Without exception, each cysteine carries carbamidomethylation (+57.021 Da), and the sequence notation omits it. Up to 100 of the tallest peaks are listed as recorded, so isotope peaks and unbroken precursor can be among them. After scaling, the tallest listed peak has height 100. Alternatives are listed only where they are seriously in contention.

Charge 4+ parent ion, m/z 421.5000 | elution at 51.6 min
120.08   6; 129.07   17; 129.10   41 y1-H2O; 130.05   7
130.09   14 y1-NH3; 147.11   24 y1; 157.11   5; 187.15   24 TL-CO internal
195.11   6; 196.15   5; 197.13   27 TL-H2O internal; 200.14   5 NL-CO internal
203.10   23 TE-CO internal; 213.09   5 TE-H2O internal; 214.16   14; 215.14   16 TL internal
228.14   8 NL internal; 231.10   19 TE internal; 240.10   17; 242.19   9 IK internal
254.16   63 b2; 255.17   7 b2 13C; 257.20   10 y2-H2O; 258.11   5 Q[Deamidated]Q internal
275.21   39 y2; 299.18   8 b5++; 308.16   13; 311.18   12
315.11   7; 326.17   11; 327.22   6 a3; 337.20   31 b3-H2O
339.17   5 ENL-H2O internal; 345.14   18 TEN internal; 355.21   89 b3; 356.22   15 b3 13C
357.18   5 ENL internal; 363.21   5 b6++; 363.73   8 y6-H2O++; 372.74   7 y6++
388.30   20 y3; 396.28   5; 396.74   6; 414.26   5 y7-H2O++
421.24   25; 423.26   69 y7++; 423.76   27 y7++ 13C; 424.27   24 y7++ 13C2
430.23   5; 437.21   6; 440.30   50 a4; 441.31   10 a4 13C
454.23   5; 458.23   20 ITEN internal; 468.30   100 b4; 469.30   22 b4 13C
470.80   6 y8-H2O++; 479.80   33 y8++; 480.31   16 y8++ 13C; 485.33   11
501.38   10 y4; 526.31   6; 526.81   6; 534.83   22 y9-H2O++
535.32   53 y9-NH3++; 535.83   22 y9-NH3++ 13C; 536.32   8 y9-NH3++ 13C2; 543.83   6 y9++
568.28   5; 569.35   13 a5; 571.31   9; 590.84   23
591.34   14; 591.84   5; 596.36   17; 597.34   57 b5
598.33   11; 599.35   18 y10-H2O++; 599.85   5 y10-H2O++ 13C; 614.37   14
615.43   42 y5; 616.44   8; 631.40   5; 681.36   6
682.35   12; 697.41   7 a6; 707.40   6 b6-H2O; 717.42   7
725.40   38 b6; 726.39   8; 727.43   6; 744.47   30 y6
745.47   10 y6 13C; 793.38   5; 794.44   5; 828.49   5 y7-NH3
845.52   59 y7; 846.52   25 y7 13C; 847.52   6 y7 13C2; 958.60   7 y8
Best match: RPTLQ[Deamidated]QITENLIKK
Confidence in the match: fairly confident, 85%
Modified residues: deamidation on Q5
Formula: C74H131N21O23
Theoretical neutral mass: 1681.9727 Da
Mass error: -1.1 ppm
Matched intensity: 79%
Backbone bonds with an ion: 12 of 13
Measured neutral mass: 1681.971 Da

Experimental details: The sample was taken from Homo sapiens. Enzyme used for proteolysis: trypsin. Note that fragmentation was by HCD.